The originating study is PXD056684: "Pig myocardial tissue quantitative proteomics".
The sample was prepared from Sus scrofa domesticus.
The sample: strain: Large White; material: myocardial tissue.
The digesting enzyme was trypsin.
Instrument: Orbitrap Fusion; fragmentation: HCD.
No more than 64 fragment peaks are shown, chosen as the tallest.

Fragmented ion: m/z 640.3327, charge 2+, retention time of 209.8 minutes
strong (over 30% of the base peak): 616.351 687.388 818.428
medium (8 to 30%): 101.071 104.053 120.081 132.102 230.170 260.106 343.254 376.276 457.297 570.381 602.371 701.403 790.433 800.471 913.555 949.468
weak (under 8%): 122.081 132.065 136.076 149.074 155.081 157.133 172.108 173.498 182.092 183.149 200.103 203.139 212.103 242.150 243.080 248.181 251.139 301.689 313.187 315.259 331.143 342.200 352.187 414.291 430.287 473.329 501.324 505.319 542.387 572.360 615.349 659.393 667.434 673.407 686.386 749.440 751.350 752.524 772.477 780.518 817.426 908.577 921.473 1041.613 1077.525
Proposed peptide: [+229.1629]-ISADAMMQAL (confidence 99%)
PTMs: a TMT 6/10/11-plex tag on the N-terminus
Chemical formula: C51[13C]4H95N12[15N]O17S2
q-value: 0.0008
Specificity: one end was not made by the enzyme
Annotation: b5+ at 687.388; b6+ at 818.428; b4+ at 616.351; imm M at 104.053; intact tag at 230.170; b7+ at 949.468; a6+ at 790.433; b1+ at 343.254; int MQ at 260.106; y1+ at 132.102; imm Q at 101.071; y3-H2O+ at 313.187; a1+ at 315.259; y2+ at 203.139; a5+ at 659.393; b2+ at 430.287; b3+ at 501.324; int QA at 200.103; a7+ at 921.473; int QA-CO at 172.108; a3+ at 473.329; b8+ at 1077.525; int MQA at 331.143